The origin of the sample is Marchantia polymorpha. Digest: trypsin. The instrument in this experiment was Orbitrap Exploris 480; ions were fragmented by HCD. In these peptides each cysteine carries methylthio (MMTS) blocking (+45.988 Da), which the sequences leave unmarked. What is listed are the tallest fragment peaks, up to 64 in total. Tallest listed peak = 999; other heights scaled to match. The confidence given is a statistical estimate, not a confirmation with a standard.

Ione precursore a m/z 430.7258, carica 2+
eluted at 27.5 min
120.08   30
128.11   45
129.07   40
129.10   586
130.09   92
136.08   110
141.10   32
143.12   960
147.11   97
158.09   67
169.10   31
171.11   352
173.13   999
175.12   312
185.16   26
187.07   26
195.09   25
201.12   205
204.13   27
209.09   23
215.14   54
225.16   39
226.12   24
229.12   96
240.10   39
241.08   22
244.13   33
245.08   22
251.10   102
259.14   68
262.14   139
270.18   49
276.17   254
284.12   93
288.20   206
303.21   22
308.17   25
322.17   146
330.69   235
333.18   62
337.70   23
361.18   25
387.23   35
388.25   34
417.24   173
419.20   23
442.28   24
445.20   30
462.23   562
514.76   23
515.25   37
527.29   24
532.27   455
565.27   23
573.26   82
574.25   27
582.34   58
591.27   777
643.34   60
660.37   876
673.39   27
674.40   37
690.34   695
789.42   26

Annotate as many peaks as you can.
y1 +R at 175.12 | y2 +T at 276.17 | y4 +GE at 462.23 | y5 +E at 591.27 | y6 +V at 690.34 | b2 +GI at 171.11 | b3 +V at 270.18 | y1-NH3 at 158.09 | y2-NH3 at 259.14 | y4-NH3 at 445.20 | y5-H2O at 573.26 | y5-NH3 at 574.25 | a2 at 143.12 | int EG at 187.07 | int VE-CO at 201.12 | int VE at 229.12

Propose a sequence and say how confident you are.
1. GIVEGETR (confidence 0.98)

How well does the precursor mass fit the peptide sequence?
Since the calculated m/z is 430.7272, the error works out to -3.4 ppm.

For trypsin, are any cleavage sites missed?
Zero missed sites.

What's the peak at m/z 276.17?
The signal at m/z 276.17 is annotated y2: the last 2 residues (TR), charge 1+.